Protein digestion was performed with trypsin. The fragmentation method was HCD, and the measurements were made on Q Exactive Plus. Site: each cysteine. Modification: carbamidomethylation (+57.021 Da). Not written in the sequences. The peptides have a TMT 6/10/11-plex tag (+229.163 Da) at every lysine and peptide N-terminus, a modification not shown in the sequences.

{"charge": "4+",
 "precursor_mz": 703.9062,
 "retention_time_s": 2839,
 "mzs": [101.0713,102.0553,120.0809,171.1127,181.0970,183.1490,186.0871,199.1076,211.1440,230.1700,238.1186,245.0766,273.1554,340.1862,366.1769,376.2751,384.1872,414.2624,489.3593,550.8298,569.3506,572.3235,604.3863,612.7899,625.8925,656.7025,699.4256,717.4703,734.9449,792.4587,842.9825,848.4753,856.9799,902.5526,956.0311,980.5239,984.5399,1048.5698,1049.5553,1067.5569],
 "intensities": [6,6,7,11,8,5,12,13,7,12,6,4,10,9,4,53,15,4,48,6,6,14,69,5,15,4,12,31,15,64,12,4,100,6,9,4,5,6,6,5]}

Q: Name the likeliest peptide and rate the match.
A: SLVNRPQIIFADEPTGQLDLK 0.99

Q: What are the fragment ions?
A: b13++ 856.9799 | y3 604.3863 | b12++ 792.4587 | y1 376.2751 | y2 489.3593 | y4 717.4703 | int. PTGQ 384.1872 | b9++ 625.8925 | b11++ 734.9449 | int. PT 199.1076 | int. GQ 186.0871 | b10++ 699.4256 | intact tag 230.1700 | int. PT-CO 171.1127 | b15++ 956.0311 | int. PT-H2O 181.0970 | imm F 120.0809 | imm E 102.0553 | y6 902.5526 | b17++ 1048.5698 | y8++ 550.8298 | b8++ 569.3506 | imm Q 101.0713 | b16++ 984.5399 | int. DE 245.0766 | y5-H2O++ 414.2624

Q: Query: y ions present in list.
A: y1, y2, y3, y4, y6 and y8.

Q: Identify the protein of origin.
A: ABC transporter ATP-binding protein (DQK91_13215, A0A6P1ZG65), residues 158 to 178.

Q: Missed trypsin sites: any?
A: Count: 0.